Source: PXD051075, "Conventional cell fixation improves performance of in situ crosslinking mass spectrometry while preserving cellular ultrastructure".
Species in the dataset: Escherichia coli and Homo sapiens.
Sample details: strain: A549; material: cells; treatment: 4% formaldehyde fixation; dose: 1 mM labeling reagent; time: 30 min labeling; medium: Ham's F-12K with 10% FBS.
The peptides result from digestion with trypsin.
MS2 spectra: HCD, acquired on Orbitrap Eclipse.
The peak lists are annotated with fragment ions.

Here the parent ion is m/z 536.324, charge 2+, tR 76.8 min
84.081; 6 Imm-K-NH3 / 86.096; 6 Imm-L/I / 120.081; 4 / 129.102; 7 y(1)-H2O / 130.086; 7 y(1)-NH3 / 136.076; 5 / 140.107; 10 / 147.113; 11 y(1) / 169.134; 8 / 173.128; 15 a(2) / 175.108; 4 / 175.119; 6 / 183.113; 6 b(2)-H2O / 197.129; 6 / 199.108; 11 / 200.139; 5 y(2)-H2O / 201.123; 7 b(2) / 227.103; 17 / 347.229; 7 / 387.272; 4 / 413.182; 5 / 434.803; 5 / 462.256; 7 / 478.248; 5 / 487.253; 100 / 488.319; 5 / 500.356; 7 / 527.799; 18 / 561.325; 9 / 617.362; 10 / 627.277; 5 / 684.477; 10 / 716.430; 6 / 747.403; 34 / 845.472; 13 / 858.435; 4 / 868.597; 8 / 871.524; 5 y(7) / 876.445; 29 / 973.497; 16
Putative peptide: SIVEK(prop)IQAK (prob. 0.30)